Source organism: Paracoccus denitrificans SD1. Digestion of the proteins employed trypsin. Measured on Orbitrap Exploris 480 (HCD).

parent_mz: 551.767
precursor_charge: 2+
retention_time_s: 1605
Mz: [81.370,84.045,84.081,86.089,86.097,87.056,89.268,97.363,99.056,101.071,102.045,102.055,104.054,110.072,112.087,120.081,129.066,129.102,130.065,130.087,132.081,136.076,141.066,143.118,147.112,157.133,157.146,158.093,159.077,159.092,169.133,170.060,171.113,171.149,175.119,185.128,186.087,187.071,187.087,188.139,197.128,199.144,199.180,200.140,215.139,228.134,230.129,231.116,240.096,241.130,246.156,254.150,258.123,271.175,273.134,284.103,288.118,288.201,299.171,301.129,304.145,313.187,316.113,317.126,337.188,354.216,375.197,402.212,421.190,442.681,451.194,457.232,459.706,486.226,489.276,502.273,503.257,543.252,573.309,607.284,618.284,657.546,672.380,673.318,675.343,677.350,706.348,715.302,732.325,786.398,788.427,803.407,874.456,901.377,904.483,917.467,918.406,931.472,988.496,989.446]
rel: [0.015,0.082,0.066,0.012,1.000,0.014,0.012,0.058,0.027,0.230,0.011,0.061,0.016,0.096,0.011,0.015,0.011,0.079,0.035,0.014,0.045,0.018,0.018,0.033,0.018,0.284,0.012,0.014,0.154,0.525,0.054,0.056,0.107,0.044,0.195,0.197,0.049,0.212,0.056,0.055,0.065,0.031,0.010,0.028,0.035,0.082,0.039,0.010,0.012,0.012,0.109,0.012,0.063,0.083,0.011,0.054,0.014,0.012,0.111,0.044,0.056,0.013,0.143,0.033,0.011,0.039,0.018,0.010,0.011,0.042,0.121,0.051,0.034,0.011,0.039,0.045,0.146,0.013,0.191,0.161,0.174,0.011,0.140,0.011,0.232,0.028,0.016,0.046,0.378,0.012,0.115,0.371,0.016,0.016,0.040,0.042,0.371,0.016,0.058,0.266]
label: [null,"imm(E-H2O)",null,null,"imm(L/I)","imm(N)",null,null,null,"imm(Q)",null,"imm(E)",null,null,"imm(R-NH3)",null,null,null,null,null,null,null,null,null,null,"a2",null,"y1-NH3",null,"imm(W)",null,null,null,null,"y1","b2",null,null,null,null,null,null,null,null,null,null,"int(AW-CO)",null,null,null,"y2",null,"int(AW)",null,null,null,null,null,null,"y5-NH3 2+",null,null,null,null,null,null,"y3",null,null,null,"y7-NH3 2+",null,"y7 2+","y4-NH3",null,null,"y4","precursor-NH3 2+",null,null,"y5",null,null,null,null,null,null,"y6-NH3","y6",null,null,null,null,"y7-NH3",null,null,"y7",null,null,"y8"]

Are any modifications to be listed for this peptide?
The answer is no.

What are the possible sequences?
IAWNDQEAR (very strong, 99%)

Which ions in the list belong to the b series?
b2.